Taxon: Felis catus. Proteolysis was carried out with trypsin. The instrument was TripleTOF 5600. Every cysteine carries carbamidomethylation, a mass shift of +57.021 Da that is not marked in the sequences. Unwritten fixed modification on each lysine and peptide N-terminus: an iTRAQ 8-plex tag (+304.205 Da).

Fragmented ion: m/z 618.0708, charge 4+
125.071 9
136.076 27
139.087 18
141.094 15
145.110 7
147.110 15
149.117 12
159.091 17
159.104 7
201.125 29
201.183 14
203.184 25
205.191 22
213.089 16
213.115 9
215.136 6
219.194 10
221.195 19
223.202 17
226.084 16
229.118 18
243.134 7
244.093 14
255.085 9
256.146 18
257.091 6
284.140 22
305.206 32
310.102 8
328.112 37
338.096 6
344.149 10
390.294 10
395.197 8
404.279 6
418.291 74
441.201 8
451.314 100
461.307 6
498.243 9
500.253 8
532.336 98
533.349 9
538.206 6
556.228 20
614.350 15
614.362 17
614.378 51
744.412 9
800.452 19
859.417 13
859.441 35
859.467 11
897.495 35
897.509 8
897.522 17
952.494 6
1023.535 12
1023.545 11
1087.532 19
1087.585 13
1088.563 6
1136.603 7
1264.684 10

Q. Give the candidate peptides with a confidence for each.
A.
- INPDDIDLENEPWYK	near certain

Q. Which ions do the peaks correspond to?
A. 136.08 imm(Y), 159.09 imm(W), 328.11 int(PDD), 390.29 a_1+, 418.29 b_1+, 451.31 y_1+, 532.34 b_2+, 614.38 y_2+, 744.41 b_4+, 800.45 y_3+, 859.44 b_5+, 897.51 y_4+

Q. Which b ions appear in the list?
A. b1, b2, b4 and b5.

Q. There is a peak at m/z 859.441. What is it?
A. The peak at m/z 859.441 is b_5+: the first 5 residues (INPDD), charge 1+.

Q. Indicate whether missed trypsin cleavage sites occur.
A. No.

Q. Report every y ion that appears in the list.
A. y1, y2, y3 and y4.